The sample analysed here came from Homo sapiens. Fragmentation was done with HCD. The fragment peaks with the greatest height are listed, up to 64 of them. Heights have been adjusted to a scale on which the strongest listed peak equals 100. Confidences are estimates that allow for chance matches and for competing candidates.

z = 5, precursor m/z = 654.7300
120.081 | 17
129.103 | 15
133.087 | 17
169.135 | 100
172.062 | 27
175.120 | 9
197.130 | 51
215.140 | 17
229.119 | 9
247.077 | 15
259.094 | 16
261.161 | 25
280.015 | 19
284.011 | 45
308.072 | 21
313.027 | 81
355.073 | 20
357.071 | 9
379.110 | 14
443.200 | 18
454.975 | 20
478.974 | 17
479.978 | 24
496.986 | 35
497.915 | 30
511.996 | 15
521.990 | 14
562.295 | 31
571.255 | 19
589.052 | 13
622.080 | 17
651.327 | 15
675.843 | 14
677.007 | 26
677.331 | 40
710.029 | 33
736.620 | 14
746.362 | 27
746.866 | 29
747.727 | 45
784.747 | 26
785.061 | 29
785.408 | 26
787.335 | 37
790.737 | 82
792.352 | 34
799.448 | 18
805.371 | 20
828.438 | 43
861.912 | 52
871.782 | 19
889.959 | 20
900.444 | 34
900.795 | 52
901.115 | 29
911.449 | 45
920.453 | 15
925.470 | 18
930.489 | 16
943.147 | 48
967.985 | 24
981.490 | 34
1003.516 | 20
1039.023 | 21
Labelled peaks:
mz,ion
169.135,a2
790.737,y20 3+
197.130,b2
943.147,y25 3+
747.727,y19 3+
828.438,y21 3+
677.331,y6
787.335,b8
792.352,y7
981.490,y26 3+
710.029,y18 3+
562.295,y5
497.915,y13 3+
746.866,y13 2+ isotope
746.362,y13 2+
677.007,y17 3+
889.959,b16 2+
571.255,b6
443.200,b4
215.140,TL internal
120.081,imm. F
247.077,MD internal
651.327,precursor-NH3 5+
920.453,y8
175.120,y1
Best candidate: PVMDGASEIELVFRPHPTLMEKDDSAQTR
Estimated confidence: near certain
Modifications: none
Calculated monoisotopic mass: 3268.5856 Da
Matched intensity: 47%
Backbone bonds with an ion: 15 of 28
Source protein: E3 ubiquitin-protein ligase RING2 (RNF2, Q99496)
Protein positions: 218-246
Taxon: Homo sapiens
Precursor neutral mass: 3268.614 Da